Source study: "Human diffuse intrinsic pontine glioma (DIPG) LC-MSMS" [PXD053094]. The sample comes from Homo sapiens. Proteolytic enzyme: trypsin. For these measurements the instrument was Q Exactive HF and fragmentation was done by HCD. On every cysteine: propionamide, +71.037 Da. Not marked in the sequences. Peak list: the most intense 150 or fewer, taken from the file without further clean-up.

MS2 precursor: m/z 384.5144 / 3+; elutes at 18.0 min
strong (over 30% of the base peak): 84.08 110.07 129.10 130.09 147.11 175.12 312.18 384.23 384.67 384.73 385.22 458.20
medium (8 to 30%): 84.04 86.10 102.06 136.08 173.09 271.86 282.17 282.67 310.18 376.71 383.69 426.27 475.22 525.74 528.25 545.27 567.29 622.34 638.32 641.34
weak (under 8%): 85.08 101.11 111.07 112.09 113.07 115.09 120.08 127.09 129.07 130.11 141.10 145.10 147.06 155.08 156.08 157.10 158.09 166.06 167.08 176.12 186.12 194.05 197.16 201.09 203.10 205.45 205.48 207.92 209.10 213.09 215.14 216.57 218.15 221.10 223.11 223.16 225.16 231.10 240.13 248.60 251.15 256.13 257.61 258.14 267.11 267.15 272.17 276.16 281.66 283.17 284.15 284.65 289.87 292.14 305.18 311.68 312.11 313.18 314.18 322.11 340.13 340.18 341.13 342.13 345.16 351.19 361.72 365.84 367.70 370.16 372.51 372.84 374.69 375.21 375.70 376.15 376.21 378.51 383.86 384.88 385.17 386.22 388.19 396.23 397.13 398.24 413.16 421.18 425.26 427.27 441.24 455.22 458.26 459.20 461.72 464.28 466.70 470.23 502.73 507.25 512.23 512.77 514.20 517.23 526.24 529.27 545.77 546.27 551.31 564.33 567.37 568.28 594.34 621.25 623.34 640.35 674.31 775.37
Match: TTCHAPGHEK (prob. 0.99)
Modifications: only the fixed ones | Formula: C47H74N16O16S | Calculated mass: 1150.5189 Da | Precursor mass error: +2.1 ppm | Cleavages seen: 9 of 9 | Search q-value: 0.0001 | Protein match: Zinc finger CCCH domain-containing protein 13 (ZC3H13, Q5T200) | Species: Homo sapiens | Precursor neutral mass: 1150.521 Da
Assignments: 147.11 = y1 +K | 276.16 = y2 +E | 470.23 = y4 +GH | 567.29 = y5 +P | 284.15 = y5^2+ | 638.32 = y6 +A | 775.37 = y7 +H | 388.19 = y7^2+ | 475.22 = y8^2+ +C | 525.74 = y9^2+ +T | 203.10 = b2 +TT | 514.20 = b4 +CH | 257.61 = b4^2+ | 370.16 = b7^2+ +APG | 129.10 = y1-18 | 130.09 = y1-17 | 258.14 = y2-18 | 466.70 = y8-17^2+ | 517.23 = y9-17^2+ | 248.60 = b4-18^2+ | 378.51 = p-18^3+ | 292.14 = PGH internal | 413.16 = TCH internal | 421.18 = PGHE internal | 84.04 = imm E-18 | 84.08 = imm K-17 | 101.11 = imm K | 102.06 = imm E | 110.07 = imm H | 85.08 = imm K-17 isotope | 111.07 = imm H isotope | 130.11 = y1-18 isotope | 284.65 = y5^2+ isotope | 526.24 = y9^2+ isotope